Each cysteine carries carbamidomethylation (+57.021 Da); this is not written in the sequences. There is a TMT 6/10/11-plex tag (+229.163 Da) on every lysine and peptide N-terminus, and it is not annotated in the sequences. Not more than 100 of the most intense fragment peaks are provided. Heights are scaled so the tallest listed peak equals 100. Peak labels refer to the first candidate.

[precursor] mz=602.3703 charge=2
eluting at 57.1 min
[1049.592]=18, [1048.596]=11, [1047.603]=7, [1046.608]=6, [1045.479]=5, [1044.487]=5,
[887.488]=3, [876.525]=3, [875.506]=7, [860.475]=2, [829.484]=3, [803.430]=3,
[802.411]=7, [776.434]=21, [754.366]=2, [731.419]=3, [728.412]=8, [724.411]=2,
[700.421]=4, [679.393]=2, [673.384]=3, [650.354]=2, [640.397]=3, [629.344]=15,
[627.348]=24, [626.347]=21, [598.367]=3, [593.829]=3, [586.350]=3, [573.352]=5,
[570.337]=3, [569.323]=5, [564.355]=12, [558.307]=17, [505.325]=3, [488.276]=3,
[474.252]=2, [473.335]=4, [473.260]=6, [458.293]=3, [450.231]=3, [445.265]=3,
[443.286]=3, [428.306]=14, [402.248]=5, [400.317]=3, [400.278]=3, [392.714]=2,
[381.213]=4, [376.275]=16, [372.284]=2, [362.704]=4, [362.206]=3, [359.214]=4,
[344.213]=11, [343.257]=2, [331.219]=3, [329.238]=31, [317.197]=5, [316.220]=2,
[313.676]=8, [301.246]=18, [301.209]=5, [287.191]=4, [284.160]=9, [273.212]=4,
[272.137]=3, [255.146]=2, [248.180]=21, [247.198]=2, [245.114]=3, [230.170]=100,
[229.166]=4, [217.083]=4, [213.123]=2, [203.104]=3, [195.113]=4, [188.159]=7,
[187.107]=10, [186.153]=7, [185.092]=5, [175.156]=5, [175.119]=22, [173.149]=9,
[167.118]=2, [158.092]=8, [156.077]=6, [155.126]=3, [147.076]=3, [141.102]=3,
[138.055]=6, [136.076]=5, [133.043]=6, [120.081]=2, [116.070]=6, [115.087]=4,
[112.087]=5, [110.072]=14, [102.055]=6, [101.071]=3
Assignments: y1 +K at 376.275 | y3 +ST at 564.355 | y5 +PD at 776.434 | y6 +V at 875.506 | b1 +V at 329.238 | b2 +V at 428.306 | a1 at 301.246 | cleaved tag at 230.170
Candidate peptides:
- VVPDSTK - 0.98
Formula: C48[13C]8H96N10[15N]2O16
Precursor error: -1.3 ppm
Intensity explained: 30%
Backbone bonds with an ion: 4 of 6
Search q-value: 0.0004
Precursor neutral mass: 1202.726 Da
Order taken from the database: P3-D4, S5-T6

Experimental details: The sample derives from Equus caballus. Conditions of this sample: material: saliva; mixed conditions: acute abdominal disease and healthy horses with pooled internal standard. Enzymatic digestion was performed using trypsin. The peptides were measured on Q Exactive Plus.